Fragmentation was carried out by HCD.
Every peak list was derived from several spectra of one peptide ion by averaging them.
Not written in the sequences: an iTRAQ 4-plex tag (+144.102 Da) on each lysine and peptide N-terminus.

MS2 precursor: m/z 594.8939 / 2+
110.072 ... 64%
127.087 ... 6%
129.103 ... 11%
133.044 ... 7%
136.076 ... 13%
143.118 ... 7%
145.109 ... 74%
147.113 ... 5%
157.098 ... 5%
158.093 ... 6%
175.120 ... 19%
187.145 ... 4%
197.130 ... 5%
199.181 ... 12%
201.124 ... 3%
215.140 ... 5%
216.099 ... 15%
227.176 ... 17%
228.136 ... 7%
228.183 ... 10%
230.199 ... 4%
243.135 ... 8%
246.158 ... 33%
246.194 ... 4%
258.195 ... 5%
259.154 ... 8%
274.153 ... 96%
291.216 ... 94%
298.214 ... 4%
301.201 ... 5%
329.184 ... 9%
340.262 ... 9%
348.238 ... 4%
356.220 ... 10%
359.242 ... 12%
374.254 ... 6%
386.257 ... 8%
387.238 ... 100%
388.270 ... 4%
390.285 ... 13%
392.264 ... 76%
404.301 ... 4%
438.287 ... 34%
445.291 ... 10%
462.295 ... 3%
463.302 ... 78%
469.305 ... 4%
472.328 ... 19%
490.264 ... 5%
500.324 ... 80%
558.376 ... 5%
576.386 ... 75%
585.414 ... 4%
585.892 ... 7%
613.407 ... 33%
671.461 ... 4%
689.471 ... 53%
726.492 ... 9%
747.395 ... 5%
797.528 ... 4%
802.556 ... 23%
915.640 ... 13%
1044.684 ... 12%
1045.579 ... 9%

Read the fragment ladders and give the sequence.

The precursor m/z of 594.8939 at charge 2+ translates to a neutral mass of 1187.773 Da.

With water plus a proton (19.018) as the starting point, the y ladder from the C-terminus reads:
y1 291.216: +272.198 = K(+144.10)
y2 392.264: +101.048 = T
y3 463.302: +71.038 = A
y4 576.386: +113.084 = L/I
y5 689.471: +113.085 = L/I
y6 802.556: +113.085 = L/I
y7 915.640: +113.084 = L/I
Subtract the last y ion from the whole peptide (MH+): 273.14 = E with the terminal +144.10

Stepping through the b ions from the N-terminus, beginning from a proton (1.007):
b1 274.153: +273.146 = E with the terminal +144.10
b2 387.238: +113.085 = L/I
b3 500.324: +113.086 = L/I
b4 613.407: +113.083 = L/I
b5 726.492: +113.085 = L/I
b6 797.528: +71.036 = A
MH+ - H2O - last b ion: 373.24 = a gap, perhaps K(+144.10) + T

The peptide EIIILATK is the match, with a theoretical mass of 1187.773 Da. The ladders do not distinguish L from I.

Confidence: 99%
Matched peaks:
ion	m/z
y1	291.216
y2	392.264
y3	463.302
y4	576.386
y5	689.471
y6	802.556
y7	915.640
b1	274.153
b2	387.238
b3	500.324
b4	613.407
b5	726.492
b6	797.528
y2-H2O	374.254
y3-H2O	445.291
y4-H2O	558.376
y5-H2O	671.461
a1	246.158
a2	359.242
a3	472.328
a4	585.414
p-H2O 2+	585.892
internal II-CO	199.181
internal II	227.176
internal ILA	298.214
internal III	340.262
whole tag	145.109